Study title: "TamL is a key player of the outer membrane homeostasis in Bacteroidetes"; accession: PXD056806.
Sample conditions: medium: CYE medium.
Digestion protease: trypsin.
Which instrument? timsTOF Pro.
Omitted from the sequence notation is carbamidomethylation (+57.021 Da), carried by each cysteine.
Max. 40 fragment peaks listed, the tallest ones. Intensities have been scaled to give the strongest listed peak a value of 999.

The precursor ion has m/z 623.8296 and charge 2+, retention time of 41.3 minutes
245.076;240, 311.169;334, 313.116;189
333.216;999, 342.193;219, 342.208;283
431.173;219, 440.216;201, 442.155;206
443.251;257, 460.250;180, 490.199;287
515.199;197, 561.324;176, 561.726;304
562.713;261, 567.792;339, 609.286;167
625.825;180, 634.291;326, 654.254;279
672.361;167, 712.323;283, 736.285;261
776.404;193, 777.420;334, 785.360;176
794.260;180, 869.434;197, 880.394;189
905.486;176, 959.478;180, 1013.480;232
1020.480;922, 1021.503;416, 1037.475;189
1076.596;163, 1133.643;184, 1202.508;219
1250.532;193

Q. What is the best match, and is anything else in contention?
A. LIDESQLDVSK (99%)

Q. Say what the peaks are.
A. 333.216 = y3; 1020.480 = y9; 342.208 = b3; 776.404 = y7; 561.324 = y5; 672.361 = y6-NH3

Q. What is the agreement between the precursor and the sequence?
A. Calculated m/z: 623.8299; error: -0.5 ppm.

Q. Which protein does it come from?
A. Transcription elongation factor GreA (greA, A5FJJ8), residues 75 to 85.